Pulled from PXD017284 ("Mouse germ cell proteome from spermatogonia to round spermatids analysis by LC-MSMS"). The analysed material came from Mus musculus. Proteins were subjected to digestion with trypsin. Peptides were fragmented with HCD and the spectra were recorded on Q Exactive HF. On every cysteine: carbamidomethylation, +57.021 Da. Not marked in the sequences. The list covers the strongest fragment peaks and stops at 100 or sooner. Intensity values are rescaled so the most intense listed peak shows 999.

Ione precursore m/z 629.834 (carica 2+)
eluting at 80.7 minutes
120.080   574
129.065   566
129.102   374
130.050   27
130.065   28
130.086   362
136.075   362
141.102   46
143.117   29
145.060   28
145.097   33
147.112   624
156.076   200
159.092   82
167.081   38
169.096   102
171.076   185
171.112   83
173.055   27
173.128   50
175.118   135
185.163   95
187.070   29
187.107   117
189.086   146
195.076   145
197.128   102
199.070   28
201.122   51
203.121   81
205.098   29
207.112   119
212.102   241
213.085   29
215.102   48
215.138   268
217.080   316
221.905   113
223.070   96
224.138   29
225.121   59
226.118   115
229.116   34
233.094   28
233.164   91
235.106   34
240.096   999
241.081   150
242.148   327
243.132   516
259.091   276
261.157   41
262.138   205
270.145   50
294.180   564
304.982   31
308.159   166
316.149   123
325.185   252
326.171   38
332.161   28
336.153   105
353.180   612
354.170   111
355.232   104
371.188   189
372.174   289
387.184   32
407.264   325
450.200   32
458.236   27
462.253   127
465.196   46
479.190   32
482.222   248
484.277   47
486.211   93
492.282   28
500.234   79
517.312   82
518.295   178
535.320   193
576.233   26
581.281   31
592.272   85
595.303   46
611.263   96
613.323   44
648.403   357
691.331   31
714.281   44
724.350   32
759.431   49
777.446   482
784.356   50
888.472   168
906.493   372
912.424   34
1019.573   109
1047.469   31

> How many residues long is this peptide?
10 residues long.

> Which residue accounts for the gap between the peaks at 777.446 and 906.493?
It works out to 129.047, which fits glutamate (E) (residue mass 129.043).

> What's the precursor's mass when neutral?
Result 1257.653 Da; calc: (m/z − 1.00728) × 2.

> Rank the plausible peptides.
[Gln->pyro-Glu]-QQLEELQLFK (99%)

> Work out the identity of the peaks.
| m/z | ion |
|---|---|
| 147.112 | y1 |
| 294.180 | y2 |
| 407.264 | y3 |
| 535.320 | y4 |
| 648.403 | y5 |
| 777.446 | y6 |
| 906.493 | y7 |
| 1019.573 | y8 |
| 240.096 | b2 |
| 353.180 | b3 |
| 482.222 | b4 |
| 611.263 | b5 |
| 724.350 | b6 |
| 129.102 | y1-H2O |
| 130.086 | y1-NH3 |
| 517.312 | y4-H2O |
| 518.295 | y4-NH3 |
| 759.431 | y6-H2O |
| 888.472 | y7-H2O |
| 223.070 | b2-NH3 |
| 336.153 | b3-NH3 |
| 465.196 | b4-NH3 |
| 212.102 | a2 |
| 325.185 | a3 |
| 215.138 | internal LE-CO |
| 225.121 | internal LE-H2O |
| 233.164 | internal LF-CO |
| 241.081 | internal EE-H2O |
| 242.148 | internal QL |
| 243.132 | internal LE |
| 259.091 | internal EE |
| 261.157 | internal LF |
| 355.232 | internal LQL |
| 371.188 | internal QLE |
| 372.174 | internal LEE |
| 484.277 | internal ELQL |
| 500.234 | internal QLEE |
| 120.080 | imm. F |

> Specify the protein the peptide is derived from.
Pseudouridylate synthase 7 homolog (Pus7, Q91VU7), residues 176 to 185.

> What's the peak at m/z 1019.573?
The ion y8 accounts for m/z 1019.573: the last 8 residues (LEELQLFK), charge 1+.

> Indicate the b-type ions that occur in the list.
b2, b3, b4, b5 and b6.